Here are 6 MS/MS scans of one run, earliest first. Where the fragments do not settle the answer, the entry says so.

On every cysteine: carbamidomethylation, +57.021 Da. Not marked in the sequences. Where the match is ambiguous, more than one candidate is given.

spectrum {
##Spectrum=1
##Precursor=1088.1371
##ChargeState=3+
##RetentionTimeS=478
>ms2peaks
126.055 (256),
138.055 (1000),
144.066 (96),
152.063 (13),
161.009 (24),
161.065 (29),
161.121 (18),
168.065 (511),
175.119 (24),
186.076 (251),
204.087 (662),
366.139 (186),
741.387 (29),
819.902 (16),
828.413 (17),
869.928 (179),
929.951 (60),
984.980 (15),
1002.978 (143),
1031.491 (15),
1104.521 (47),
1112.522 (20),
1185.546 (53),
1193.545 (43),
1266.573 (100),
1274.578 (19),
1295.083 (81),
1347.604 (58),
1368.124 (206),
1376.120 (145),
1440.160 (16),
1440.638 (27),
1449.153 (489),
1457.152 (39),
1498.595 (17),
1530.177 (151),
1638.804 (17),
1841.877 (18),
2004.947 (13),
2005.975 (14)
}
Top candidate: no confident match

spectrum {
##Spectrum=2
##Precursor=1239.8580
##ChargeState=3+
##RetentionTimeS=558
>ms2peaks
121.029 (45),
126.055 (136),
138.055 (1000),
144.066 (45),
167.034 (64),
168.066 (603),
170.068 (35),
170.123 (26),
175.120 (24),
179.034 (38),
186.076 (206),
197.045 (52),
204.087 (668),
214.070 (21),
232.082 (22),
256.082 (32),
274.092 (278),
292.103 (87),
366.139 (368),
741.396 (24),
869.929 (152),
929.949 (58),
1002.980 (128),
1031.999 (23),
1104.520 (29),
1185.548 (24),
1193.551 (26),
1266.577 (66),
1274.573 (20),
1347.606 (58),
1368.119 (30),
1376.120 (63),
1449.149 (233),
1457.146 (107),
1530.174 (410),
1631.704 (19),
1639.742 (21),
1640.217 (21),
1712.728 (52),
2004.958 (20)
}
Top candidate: unknown

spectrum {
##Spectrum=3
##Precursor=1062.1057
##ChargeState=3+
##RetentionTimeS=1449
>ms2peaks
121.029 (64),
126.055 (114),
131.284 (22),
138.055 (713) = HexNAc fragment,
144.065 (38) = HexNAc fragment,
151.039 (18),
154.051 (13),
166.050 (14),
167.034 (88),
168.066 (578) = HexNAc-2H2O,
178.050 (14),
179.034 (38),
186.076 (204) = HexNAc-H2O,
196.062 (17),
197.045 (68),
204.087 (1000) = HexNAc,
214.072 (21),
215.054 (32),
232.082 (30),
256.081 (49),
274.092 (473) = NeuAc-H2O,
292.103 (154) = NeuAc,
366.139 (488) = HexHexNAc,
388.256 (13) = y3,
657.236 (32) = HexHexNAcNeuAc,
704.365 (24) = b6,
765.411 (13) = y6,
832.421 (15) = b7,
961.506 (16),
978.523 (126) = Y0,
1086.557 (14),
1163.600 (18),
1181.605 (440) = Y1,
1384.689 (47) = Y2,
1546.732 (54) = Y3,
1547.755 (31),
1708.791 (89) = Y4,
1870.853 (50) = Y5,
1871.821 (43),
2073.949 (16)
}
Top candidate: VN[Glycan:HexNAc4Hex5NeuAc2]FTEIQK as its M+1 isotope (90%)
Cleavages seen: 4 of 7 | Order taken from the database: V1-N2, F3-E5

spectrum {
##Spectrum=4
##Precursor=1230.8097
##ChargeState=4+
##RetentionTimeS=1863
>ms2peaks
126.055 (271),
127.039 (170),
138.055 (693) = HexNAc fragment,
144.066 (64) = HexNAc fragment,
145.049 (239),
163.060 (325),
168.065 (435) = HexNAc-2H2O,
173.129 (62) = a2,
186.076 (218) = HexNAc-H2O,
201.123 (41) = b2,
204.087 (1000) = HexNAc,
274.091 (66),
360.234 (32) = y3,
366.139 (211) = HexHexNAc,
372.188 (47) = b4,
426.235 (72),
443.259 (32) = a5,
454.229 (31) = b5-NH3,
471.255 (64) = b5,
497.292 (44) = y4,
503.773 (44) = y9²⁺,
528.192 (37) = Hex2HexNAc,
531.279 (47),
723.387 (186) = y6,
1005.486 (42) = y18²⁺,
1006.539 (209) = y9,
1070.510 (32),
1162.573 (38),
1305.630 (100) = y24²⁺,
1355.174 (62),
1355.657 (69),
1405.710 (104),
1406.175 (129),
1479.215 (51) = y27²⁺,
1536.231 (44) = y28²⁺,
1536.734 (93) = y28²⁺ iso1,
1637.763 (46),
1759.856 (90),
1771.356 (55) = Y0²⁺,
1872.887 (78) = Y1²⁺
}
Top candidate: SLGNVNFTVSAEALESQELCGTEVPSVPEHGRK, glycosylated (about 1378 Da of glycan, composition uncertain) (90%)

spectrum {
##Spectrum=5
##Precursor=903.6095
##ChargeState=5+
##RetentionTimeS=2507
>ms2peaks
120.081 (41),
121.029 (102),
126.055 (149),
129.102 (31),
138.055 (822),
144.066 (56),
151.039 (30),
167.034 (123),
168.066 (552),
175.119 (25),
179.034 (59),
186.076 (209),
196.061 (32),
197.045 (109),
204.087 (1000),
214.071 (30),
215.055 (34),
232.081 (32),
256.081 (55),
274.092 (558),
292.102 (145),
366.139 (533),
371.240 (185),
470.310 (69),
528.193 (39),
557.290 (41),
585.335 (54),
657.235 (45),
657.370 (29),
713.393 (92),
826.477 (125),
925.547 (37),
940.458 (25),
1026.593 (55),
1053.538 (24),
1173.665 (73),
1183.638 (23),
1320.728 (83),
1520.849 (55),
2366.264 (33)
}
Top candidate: not identified

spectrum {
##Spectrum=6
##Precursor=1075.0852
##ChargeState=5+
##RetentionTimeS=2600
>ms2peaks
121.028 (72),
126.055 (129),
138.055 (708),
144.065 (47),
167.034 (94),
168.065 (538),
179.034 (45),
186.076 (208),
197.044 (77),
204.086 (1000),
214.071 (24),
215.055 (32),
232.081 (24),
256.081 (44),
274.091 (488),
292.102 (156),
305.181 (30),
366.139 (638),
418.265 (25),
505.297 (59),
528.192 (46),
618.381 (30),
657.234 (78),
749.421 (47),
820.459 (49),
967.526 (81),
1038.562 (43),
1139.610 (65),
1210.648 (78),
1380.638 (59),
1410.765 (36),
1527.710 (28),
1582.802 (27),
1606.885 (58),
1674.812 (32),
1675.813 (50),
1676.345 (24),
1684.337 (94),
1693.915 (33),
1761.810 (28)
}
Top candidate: unknown

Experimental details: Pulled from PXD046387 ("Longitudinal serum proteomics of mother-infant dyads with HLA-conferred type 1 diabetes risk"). Species sampled: Homo sapiens. Recorded for this sample: material: cord blood serum; clinical group: HLA-conferred type 1 diabetes risk; time: birth. The digesting enzyme was trypsin. MS instrument: Q Exactive HF | fragmentation: HCD.